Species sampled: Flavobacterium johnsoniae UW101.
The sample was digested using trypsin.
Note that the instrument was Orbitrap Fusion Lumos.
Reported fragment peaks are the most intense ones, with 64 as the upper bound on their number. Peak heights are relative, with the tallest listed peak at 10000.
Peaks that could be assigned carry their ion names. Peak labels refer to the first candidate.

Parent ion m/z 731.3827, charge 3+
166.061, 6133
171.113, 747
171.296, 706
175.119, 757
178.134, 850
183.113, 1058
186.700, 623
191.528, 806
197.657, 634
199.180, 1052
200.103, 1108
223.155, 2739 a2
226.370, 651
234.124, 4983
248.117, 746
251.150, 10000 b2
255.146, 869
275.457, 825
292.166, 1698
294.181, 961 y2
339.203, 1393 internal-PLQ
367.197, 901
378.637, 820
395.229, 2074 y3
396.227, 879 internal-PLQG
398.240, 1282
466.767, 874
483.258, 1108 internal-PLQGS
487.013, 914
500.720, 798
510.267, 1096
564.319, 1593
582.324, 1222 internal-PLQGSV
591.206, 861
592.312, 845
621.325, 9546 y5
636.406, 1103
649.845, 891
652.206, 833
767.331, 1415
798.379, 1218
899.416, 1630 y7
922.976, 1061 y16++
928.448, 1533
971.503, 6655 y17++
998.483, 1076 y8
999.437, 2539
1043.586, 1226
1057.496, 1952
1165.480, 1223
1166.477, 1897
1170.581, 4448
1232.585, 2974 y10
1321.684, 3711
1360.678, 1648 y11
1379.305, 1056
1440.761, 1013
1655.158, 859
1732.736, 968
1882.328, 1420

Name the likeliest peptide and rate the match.
1) IHPLQGSVKSFVYDPETFK, probability 0.99

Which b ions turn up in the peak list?
b2.